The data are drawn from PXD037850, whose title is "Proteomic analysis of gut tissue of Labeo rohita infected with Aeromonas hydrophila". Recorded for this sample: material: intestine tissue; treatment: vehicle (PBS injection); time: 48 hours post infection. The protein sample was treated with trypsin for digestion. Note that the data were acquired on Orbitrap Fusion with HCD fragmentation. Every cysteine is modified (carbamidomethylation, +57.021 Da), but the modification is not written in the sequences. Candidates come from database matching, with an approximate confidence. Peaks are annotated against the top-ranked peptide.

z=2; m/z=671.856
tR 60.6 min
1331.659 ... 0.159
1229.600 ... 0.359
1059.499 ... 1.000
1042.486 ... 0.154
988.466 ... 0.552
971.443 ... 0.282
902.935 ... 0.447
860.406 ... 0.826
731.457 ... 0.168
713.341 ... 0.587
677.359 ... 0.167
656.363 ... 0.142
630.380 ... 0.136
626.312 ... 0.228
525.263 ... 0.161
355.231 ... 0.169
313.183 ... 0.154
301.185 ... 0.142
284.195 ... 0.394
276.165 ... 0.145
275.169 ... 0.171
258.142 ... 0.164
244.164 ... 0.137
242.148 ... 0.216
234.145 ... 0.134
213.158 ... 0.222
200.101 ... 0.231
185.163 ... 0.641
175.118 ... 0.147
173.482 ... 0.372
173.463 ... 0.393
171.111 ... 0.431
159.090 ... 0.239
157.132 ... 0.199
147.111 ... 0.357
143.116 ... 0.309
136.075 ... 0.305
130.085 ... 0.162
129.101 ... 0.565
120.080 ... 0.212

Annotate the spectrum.
120.080: immonium F; 129.101: y1-H2O; 130.085: y1-NH3; 136.075: immonium Y; 143.116: a2; 147.111: y1; 171.111: b2; 200.101: AQ internal; 242.148: GIA internal; 258.142: y2-NH3; 275.169: y2; 284.195: b3; 313.183: IAQ internal; 355.231: b4; 525.263: y4; 626.312: y5; 713.341: y6; 860.406: y7; 971.443: y8-NH3; 988.466: y8; 1059.499: y9; 1229.600: y11

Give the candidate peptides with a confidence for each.
IGIAQFSTSYQK 99%